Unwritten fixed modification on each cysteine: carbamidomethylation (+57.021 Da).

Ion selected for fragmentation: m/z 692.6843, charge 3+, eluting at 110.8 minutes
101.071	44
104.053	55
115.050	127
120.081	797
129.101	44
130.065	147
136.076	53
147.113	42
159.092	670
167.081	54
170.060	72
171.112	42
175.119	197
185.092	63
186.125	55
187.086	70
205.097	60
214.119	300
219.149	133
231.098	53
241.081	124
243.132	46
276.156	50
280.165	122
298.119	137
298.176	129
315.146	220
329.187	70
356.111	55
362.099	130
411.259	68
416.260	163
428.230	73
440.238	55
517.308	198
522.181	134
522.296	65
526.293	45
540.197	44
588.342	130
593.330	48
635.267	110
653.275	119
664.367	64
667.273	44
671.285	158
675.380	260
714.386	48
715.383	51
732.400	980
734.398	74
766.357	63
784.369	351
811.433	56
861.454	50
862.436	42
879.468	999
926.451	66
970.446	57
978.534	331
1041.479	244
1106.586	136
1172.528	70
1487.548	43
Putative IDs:
  EEDPSLLWQVFGSATGLAR 99%
Molecular formula: C93H142N24O30
Calculated monoisotopic mass: 2075.0324 Da
Error: -0.6 ppm
Explained intensity: 74%
Protein match: Voltage-dependent calcium channel subunit alpha-2/delta-1 (CACNA2D1, P54289)
Organism: Homo sapiens
Fragment assignments: [(101.071, "Imm-Q"), (120.081, "Imm-F"), (159.092, "Imm-W"), (167.081, "int. PS-H2O"), (171.112, "int. GL"), (175.119, "y1"), (185.092, "int. PS"), (205.097, "int. FG"), (231.098, "a2"), (241.081, "b2-H2O"), (280.165, "int. PSL-H2O"), (298.176, "int. PSL"), (315.146, "int. WQ"), (329.187, "y7-H2O++"), (356.111, "b3-H2O"), (411.259, "int. PSLL"), (416.260, "y4"), (428.230, "int. LWQ"), (440.238, "y9++"), (517.308, "y5"), (540.197, "b5-H2O"), (588.342, "y6"), (653.275, "b6-H2O"), (671.285, "b6"), (675.380, "y7"), (714.386, "y8-H2O"), (715.383, "y8-NH3"), (732.400, "y8"), (766.357, "b7-H2O"), (784.369, "b7"), (861.454, "y9-H2O"), (862.436, "y9-NH3"), (879.468, "y9"), (970.446, "b8"), (978.534, "y10"), (1106.586, "y11")]

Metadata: Sampled organism(s): Homo sapiens. Conditions of this sample: material: cerebrospinal fluid; method: label-free nanoLC-MS/MS, Q Exactive DDA Top12. Ions fragmented via HCD.